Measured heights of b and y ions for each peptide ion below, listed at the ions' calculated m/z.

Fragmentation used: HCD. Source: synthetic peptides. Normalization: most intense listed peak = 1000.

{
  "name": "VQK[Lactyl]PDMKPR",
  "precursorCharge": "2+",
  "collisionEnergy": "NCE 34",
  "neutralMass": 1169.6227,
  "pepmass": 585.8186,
  "data": {"943.503": [398, "y7+"], "743.387": [1000, "y6+"], "646.334": [48, "y5+"], "536.284": [40, "y8++"], "531.307": [308, "y4+"], "472.255": [146, "y7++"], "428.250": [207, "b3+"], "400.267": [30, "y3+"], "372.197": [69, "y6++"], "272.172": [119, "y2+"], "228.134": [204, "b2+"], "175.119": [96, "y1+"]}
}

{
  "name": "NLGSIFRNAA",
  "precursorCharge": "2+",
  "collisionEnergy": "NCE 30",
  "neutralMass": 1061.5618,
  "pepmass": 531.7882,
  "data": {"948.526": [20, "y9+"], "835.442": [1000, "y8+"], "788.441": [10, "b7+"], "778.421": [160, "y7+"], "691.389": [120, "y6+"], "578.305": [200, "y5+"], "485.272": [20, "b5+"], "474.767": [20, "y9++"], "451.746": [10, "b8++"], "431.236": [50, "y4+"], "372.188": [30, "b4+"], "285.156": [50, "b3+"], "228.134": [320, "b2+"], "161.092": [20, "y2+"]}
}

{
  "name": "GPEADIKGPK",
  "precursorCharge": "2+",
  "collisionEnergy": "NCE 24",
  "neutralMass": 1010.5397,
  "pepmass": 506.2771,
  "data": {"857.473": [710, "y8+"], "768.389": [30, "b8+"], "728.430": [1000, "y7+"], "711.367": [120, "b7+"], "657.393": [520, "y6+"], "583.272": [140, "b6+"], "542.366": [260, "y5+"], "477.766": [500, "y9++"], "470.188": [180, "b5+"], "429.282": [70, "y4+"], "429.240": [100, "y8++"], "355.161": [150, "b4+"], "301.187": [320, "y3+"], "284.124": [490, "b3+"], "244.166": [70, "y2+"], "155.081": [440, "b2+"], "147.113": [20, "y1+"]}
}

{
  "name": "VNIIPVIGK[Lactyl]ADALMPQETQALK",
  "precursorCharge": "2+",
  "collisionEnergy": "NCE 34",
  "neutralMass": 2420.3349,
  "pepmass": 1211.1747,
  "data": {"1982.063": [88, "y18+"], "1885.010": [8, "y17+"], "1785.942": [42, "y16+"], "1672.857": [117, "y15+"], "1615.836": [24, "y14+"], "1415.720": [116, "y13+"], "1376.815": [7, "b13+"], "1344.683": [86, "y12+"], "1263.731": [11, "b12+"], "1229.656": [101, "y11+"], "1158.619": [70, "y10+"], "1045.535": [196, "y9+"], "1006.630": [10, "b9+"], "991.535": [17, "y18++"], "914.494": [611, "y8+"], "817.441": [9, "y7+"], "754.431": [17, "b14++"], "749.492": [9, "b7+"], "689.383": [51, "y6+"], "636.408": [45, "b6+"], "560.340": [77, "y5+"], "537.340": [17, "b5+"], "459.293": [35, "y4+"], "440.287": [64, "b4+"], "331.234": [27, "y3+"], "327.203": [654, "b3+"], "260.197": [16, "y2+"], "214.119": [1000, "b2+"], "147.113": [22, "y1+"]}
}

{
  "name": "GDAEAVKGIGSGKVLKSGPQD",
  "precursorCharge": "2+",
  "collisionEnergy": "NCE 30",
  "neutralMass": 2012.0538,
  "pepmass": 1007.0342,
  "data": {"1569.896": [100, "y16+"], "1510.859": [220, "b16+"], "1470.828": [520, "y15+"], "1382.764": [250, "b15+"], "1342.733": [1000, "y14+"], "1285.711": [140, "y13+"], "1269.680": [170, "b14+"], "1172.627": [670, "y12+"], "1170.611": [130, "b13+"], "1115.605": [170, "y11+"], "1028.573": [130, "y10+"], "985.495": [90, "b11+"], "971.552": [50, "y9+"], "940.515": [410, "b20++"], "921.010": [510, "y19++"], "898.463": [80, "b10+"], "885.491": [110, "y18++"], "876.486": [70, "b19++"], "843.457": [170, "y8+"], "841.441": [400, "b9+"], "827.960": [120, "b18++"], "820.970": [270, "y17++"], "799.449": [150, "b17++"], "785.452": [300, "y16++"], "755.933": [170, "b16++"], "744.389": [350, "y7+"], "735.917": [540, "y15++"], "728.357": [320, "b8+"], "671.870": [40, "y14++"], "671.336": [70, "b7+"], "631.305": [480, "y6+"], "543.241": [580, "b6+"], "503.210": [340, "y5+"], "444.173": [740, "b5+"], "416.178": [330, "y4+"], "373.135": [140, "b4+"], "359.156": [580, "y3+"], "244.093": [170, "b3+"]}
}

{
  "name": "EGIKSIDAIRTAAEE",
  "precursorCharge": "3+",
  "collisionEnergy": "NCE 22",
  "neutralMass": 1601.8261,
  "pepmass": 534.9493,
  "data": {"814.430": [20, "b8+"], "743.393": [10, "b7+"], "728.394": [1000, "b14++"], "676.326": [30, "y6+"], "663.872": [490, "b13++"], "628.366": [130, "b6+"], "542.311": [50, "b10++"], "515.282": [10, "b5+"], "428.250": [10, "b4+"], "348.140": [20, "y3+"], "277.103": [50, "y2+"], "148.060": [480, "y1+"]}
}

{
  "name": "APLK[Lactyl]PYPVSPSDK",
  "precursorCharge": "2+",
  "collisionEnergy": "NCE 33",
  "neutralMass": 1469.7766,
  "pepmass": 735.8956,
  "data": {"1302.694": [72, "y11+"], "1189.610": [119, "y10+"], "989.494": [1000, "y9+"], "892.441": [67, "y8+"], "742.413": [35, "b6+"], "729.378": [491, "y7+"], "700.377": [52, "y12++"], "595.309": [64, "y10++"], "533.257": [197, "y5+"], "482.297": [341, "b4+"], "446.225": [287, "y4+"], "349.172": [35, "y3+"], "282.181": [127, "b3+"], "262.140": [42, "y2+"], "169.097": [204, "b2+"], "147.113": [222, "y1+"]}
}

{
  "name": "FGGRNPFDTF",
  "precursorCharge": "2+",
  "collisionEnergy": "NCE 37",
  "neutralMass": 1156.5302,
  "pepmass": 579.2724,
  "data": {"1010.469": [170, "y9+"], "992.458": [150, "b9+"], "953.448": [60, "y8+"], "891.411": [1000, "b8+"], "776.384": [260, "b7+"], "629.315": [120, "b6+"], "626.282": [20, "y5+"], "532.263": [610, "b5+"], "446.209": [40, "b8++"], "418.220": [270, "b4+"], "315.161": [70, "b6++"], "267.134": [470, "y2+"], "266.635": [20, "b5++"], "262.119": [20, "b3+"], "205.097": [100, "b2+"], "166.086": [800, "y1+"]}
}

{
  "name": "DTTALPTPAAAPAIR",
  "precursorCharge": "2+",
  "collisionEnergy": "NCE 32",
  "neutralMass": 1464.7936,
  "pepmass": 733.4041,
  "data": {"1148.679": [20, "y12+"], "1077.641": [60, "y11+"], "964.557": [1000, "y10+"], "867.505": [30, "y9+"], "766.457": [160, "y8+"], "669.404": [20, "y7+"], "598.367": [30, "y6+"], "539.324": [20, "y11++"], "527.330": [20, "y5+"], "502.251": [60, "b5+"], "482.782": [20, "y10++"], "456.293": [40, "y4+"], "434.256": [10, "y9++"], "389.167": [200, "b4+"], "383.732": [140, "y8++"], "318.130": [60, "b3+"], "217.082": [30, "b2+"], "175.119": [20, "y1+"]}
}

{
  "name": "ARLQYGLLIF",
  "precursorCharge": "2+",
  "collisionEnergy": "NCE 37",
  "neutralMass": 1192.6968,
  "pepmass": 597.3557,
  "data": {"1028.625": [70, "b9+"], "915.541": [890, "b8+"], "802.457": [1000, "b7+"], "689.373": [320, "b6+"], "632.352": [30, "b5+"], "469.288": [60, "b4+"], "401.732": [40, "b7++"], "345.190": [60, "b6++"], "341.230": [20, "b3+"], "279.170": [160, "y2+"], "228.146": [20, "b2+"], "166.086": [260, "y1+"]}
}

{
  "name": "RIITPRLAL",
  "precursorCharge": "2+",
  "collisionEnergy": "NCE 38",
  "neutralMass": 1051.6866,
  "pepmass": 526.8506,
  "data": {"896.593": [762, "y8+"], "783.509": [1000, "y7+"], "670.425": [476, "y6+"], "581.377": [95, "b5+"], "569.377": [381, "y5+"], "484.324": [810, "b4+"], "461.303": [190, "b8++"], "448.800": [48, "y8++"], "425.785": [143, "b7++"], "383.277": [238, "b3+"], "369.243": [857, "b6++"], "270.192": [95, "b2+"], "203.139": [333, "y2+"], "132.102": [238, "y1+"]}
}

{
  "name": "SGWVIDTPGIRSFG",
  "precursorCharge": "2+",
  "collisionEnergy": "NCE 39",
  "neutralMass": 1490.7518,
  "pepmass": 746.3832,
  "data": {"1161.626": [140, "y11+"], "1062.558": [360, "y10+"], "949.474": [330, "y9+"], "834.447": [800, "y8+"], "733.399": [520, "y7+"], "636.346": [60, "y6+"], "579.325": [20, "y5+"], "466.241": [80, "y4+"], "430.208": [160, "b4+"], "367.203": [20, "y7++"], "331.140": [1000, "b3+"], "310.140": [10, "y3+"], "145.061": [40, "b2+"]}
}

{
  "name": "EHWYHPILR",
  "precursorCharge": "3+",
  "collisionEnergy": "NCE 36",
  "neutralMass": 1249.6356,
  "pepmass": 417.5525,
  "data": {"798.462": [82, "y6+"], "635.399": [134, "y5+"], "498.340": [1000, "y4+"], "453.188": [258, "b3+"], "401.287": [454, "y3+"], "318.203": [62, "y5++"], "288.203": [361, "y2+"], "267.109": [278, "b2+"], "249.674": [258, "y4++"], "175.119": [392, "y1+"]}
}